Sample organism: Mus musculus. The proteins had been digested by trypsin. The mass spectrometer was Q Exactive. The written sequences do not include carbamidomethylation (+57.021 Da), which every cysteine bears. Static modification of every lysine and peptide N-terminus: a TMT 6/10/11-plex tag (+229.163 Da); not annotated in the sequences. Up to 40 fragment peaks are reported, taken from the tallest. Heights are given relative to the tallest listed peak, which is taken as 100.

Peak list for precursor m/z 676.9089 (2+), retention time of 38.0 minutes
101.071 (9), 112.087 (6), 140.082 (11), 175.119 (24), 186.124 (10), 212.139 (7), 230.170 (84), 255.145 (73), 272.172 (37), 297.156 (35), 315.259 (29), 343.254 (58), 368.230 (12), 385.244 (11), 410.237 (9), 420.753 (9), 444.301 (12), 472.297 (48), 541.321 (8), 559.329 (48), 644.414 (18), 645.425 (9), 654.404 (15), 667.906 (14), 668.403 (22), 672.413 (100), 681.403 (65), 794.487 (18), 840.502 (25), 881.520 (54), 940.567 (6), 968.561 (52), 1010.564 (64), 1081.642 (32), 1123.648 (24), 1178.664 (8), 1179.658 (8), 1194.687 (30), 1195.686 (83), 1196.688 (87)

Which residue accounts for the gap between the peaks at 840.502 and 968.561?
The observed gap, 128.059, agrees with the residue mass of glutamine (Q), 128.059.

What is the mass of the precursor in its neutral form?
Applying (m/z − 1.00728) × 2 yields 1351.803 Da.

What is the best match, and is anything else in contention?
LESLPAQLPR
Estimated probability: 0.99

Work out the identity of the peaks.
101.07 [imm. Q], 112.09 [imm. R-17], 175.12 [y1], 230.17 [tag ion], 255.15 [y2-17], 272.17 [y2], 297.16 [int PAQ], 315.26 [a1], 343.25 [b1], 368.23 [y3-17], 410.24 [int LPAQ], 444.30 [a2], 472.30 [b2], 541.32 [b3-18], 559.33 [b3], 644.41 [a4], 654.40 [b4-18], 667.91 [precursor-18^2], 668.40 [precursor-18^2+i], 672.41 [b4], 681.40 [y6], 794.49 [y7], 840.50 [b6], 881.52 [y8], 940.57 [a7], 968.56 [b7], 1010.56 [y9], 1081.64 [b8]

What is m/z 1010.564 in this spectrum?
That peak, m/z 1010.564, is y9: the last 9 residues (ESLPAQLPR), charge 1+.

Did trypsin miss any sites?
There are none.

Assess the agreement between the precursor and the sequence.
Computed m/z 676.9086, giving +0.4 ppm error.